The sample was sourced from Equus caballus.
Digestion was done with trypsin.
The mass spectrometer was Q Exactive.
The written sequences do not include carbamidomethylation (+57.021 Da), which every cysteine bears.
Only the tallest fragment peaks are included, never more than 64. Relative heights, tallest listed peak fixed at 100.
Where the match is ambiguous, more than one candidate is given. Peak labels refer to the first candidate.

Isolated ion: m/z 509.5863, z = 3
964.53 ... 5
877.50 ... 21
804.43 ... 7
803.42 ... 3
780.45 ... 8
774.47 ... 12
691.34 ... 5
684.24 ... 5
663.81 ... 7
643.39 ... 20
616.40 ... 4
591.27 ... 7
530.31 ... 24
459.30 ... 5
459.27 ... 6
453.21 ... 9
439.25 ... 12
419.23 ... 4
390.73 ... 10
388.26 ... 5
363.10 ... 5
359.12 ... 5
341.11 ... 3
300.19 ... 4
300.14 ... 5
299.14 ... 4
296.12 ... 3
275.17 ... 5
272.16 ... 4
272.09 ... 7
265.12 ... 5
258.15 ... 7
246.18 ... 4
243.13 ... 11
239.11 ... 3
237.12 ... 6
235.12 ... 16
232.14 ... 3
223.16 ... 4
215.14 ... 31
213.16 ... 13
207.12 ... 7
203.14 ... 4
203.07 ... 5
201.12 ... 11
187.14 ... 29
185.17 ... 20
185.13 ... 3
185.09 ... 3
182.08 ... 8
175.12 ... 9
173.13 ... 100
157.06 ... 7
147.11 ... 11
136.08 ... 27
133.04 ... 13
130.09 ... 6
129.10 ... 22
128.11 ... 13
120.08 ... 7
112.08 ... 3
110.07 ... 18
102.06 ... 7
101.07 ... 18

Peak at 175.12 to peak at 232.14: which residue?
The distance between the peaks is 57.02, which fits the residue mass of glycine (G), 57.02.

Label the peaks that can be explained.
- 175.12: y1 +R
- 232.14: y2 +G
- 459.27: y4 +NI
- 530.31: y5 +A
- 643.39: y6 +I
- 780.45: y7 +H
- 390.73: y7 2+
- 877.50: y8 +P
- 439.25: y8 2+
- 964.53: y9 +S
- 663.81: y12 2+ +SDC
- 201.12: b2 +TV
- 173.13: a2
- 363.10: SDC internal
- 110.07: H immonium
- 133.04: C(cam) immonium

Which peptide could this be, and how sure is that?
TVSDCSPHIANIGR
Estimated probability: 99%

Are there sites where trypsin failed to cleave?
Missed cleavages: none.

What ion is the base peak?
The peak at m/z 173.13 comes from a2, that is, the first 2 residues (TV), charge 1+, minus CO.

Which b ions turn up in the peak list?
b2.